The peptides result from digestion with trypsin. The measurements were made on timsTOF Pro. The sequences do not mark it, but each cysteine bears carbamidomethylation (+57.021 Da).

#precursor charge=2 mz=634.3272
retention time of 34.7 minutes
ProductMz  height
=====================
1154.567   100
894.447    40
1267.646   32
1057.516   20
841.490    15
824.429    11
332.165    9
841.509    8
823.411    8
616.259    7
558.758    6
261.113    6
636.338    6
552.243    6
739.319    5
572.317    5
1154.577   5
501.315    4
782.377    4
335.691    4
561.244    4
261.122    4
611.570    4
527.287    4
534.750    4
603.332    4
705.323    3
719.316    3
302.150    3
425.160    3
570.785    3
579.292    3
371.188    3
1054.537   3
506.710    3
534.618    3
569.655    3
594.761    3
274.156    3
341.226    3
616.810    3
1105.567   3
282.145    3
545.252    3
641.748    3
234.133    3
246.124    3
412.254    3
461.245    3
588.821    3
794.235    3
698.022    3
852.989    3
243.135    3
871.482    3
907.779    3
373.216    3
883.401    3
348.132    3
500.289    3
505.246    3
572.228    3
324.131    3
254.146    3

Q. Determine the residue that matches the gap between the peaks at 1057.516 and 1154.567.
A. A difference of 97.051 is observed; it matches proline (P), residue mass 97.053.

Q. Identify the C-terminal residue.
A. Lysine [K].

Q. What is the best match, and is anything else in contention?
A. IPYAGYWQAAK [almost certain]

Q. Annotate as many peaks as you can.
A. {"332.17": "int PYA", "552.24": "int PYAGY", "603.33": "y5", "823.41": "y7", "894.45": "y8", "1057.52": "y9", "1154.57": "y10", "1267.65": "precursor"}

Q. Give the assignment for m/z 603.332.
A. The annotation at m/z 603.332 is y5, which stands for the last 5 residues (WQAAK), charge 1+.

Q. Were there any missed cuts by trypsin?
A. It has none.